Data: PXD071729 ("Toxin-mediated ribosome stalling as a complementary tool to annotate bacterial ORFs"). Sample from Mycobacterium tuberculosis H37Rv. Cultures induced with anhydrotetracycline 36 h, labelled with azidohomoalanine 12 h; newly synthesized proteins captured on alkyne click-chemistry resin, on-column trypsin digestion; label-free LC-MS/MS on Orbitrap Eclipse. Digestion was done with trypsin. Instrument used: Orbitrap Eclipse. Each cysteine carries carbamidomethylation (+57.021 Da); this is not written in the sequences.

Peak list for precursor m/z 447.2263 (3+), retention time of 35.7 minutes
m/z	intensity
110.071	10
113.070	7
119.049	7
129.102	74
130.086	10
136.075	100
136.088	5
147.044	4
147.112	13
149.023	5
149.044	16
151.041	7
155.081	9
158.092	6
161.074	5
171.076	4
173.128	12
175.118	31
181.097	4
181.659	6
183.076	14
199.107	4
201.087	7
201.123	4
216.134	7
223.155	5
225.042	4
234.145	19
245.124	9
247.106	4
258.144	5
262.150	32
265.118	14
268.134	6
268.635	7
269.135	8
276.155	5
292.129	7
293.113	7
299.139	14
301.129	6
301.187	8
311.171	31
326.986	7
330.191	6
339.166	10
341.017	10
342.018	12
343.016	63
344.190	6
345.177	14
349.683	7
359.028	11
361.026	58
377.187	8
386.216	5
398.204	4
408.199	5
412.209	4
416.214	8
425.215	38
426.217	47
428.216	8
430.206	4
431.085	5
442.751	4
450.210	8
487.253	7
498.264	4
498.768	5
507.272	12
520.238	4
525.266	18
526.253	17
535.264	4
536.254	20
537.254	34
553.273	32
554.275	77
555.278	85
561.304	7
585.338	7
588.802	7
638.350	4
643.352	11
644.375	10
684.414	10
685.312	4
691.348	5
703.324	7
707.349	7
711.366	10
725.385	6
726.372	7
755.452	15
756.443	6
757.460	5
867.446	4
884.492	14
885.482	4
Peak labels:
147.112 → y1
301.187 → y3
585.338 → y5
684.414 → y6
755.452 → y7
884.492 → y8
442.751 → y8++
507.272 → y9++
588.802 → y10++
520.238 → b8++
129.102 → y1-H2O
130.086 → y1-NH3
498.264 → y9-H2O++
299.139 → a2
136.075 → Y immonium
498.768 → y9-H2O++ isotope
Candidate: YYEEAVRQPGK
Match confidence: 0.99
Modifications: none
Calculated monoisotopic mass: 1338.6568 Da
Mass error: +0.2 ppm
Explained intensity: 22%
Source protein: Small ribosomal subunit protein uS4 (rpsD, P9WH35)
Location: 70-80
Observed mass: 1338.657 Da
Order not fixed by the main ion series: R7-Q8, P9-G10
Probable co-eluting peptide: SKAEAESLYQSK, charge 3, m/z 447.56; its peaks: b2 216.134, y2 234.145, b4 416.214, b5 487.253, y4 525.266, y5 638.350, b7 703.324, y6 725.385